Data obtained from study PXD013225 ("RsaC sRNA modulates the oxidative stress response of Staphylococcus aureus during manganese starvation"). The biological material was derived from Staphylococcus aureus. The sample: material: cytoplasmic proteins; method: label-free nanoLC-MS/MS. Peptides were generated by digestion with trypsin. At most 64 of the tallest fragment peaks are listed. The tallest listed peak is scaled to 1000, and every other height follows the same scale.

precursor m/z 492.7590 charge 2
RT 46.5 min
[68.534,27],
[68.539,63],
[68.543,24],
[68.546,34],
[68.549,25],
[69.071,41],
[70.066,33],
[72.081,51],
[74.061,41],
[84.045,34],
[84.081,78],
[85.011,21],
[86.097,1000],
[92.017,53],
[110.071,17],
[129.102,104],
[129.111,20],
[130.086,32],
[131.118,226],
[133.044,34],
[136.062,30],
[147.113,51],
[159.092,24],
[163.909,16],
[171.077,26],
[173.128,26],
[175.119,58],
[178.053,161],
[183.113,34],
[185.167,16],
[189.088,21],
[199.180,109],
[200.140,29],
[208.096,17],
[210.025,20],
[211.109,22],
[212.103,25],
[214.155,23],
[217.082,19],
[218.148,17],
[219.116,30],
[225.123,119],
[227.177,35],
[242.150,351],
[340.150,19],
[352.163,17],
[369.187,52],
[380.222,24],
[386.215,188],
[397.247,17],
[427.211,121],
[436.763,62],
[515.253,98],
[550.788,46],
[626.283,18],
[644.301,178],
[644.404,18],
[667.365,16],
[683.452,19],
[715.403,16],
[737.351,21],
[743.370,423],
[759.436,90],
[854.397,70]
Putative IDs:
* IQVEEPNR (prob. 0.99)
PTMs: none; Elemental formula: C41H69N13O15; Share of listed intensity explained: 59%; Bonds covered: 5 of 7; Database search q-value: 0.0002; Observed mass: 983.503 Da
Marked peaks:
[68.534,27] n/a,
[68.539,63] n/a,
[68.543,24] n/a,
[68.546,34] n/a,
[68.549,25] n/a,
[69.071,41] n/a,
[70.066,33] P immonium,
[72.081,51] V immonium,
[74.061,41] n/a,
[84.045,34] E-H2O immonium,
[84.081,78] n/a,
[85.011,21] n/a,
[86.097,1000] L/I immonium,
[92.017,53] n/a,
[110.071,17] n/a,
[129.102,104] n/a,
[129.111,20] n/a,
[130.086,32] n/a,
[131.118,226] n/a,
[133.044,34] n/a,
[136.062,30] n/a,
[147.113,51] n/a,
[159.092,24] n/a,
[163.909,16] n/a,
[171.077,26] n/a,
[173.128,26] n/a,
[175.119,58] y1,
[178.053,161] n/a,
[183.113,34] n/a,
[185.167,16] n/a,
[189.088,21] n/a,
[199.180,109] n/a,
[200.140,29] n/a,
[208.096,17] n/a,
[210.025,20] n/a,
[211.109,22] n/a,
[212.103,25] int(PN),
[214.155,23] a2,
[217.082,19] n/a,
[218.148,17] n/a,
[219.116,30] n/a,
[225.123,119] b2-NH3,
[227.177,35] n/a,
[242.150,351] b2,
[340.150,19] n/a,
[352.163,17] n/a,
[369.187,52] y3-NH3,
[380.222,24] n/a,
[386.215,188] y3,
[397.247,17] n/a,
[427.211,121] y7-H2O^2+,
[436.763,62] n/a,
[515.253,98] y4,
[550.788,46] n/a,
[626.283,18] n/a,
[644.301,178] y5,
[644.404,18] n/a,
[667.365,16] n/a,
[683.452,19] n/a,
[715.403,16] n/a,
[737.351,21] n/a,
[743.370,423] y6,
[759.436,90] n/a,
[854.397,70] y7-NH3